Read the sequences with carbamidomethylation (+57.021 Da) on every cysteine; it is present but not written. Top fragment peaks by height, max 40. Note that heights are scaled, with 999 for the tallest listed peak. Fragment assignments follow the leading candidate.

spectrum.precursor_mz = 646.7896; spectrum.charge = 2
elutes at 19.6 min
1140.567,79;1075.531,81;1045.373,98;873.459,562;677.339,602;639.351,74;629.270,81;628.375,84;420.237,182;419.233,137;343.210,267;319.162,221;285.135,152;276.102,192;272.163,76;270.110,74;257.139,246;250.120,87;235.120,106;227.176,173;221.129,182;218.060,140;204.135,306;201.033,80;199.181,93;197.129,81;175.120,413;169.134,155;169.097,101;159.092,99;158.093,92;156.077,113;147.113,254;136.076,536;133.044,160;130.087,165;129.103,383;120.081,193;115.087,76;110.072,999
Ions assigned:
ion	m/z
imm. C(cam)	133.044
imm. Y	136.076
y1-NH3	158.093
y1	175.120
b2	218.060
y6	677.339
y8	873.459
Peptide candidates: {"GCSDPVPQYGGR": 0.90}
PTMs: only the fixed ones | Formula: C53H81N17O19S | Calculated mass: 1291.5615 Da | Error: +2.4 ppm | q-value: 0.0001 | From protein: Hemicentin-1 (HMCN1, Q96RW7) | Position in protein: 4726-4737 | Taxon: Homo sapiens | Observed mass: 1291.565 Da

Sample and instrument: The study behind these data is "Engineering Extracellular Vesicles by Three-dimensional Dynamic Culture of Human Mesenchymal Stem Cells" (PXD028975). The sample originates from Homo sapiens. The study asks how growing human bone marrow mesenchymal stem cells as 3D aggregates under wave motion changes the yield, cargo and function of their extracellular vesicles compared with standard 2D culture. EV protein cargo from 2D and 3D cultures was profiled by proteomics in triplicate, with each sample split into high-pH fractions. Sample conditions: strain: primary bone marrow mesenchymal stem cells; material: extracellular vesicles from conditioned medium; treatment: 3D dynamic aggregate culture; medium: alpha-MEM with 10% EV-depleted fetal bovine serum; extract: PEG precipitation, S-trap digest, high pH reversed-phase fractionation. The peptides result from digestion with trypsin. The peptides were measured on Q Exactive HF.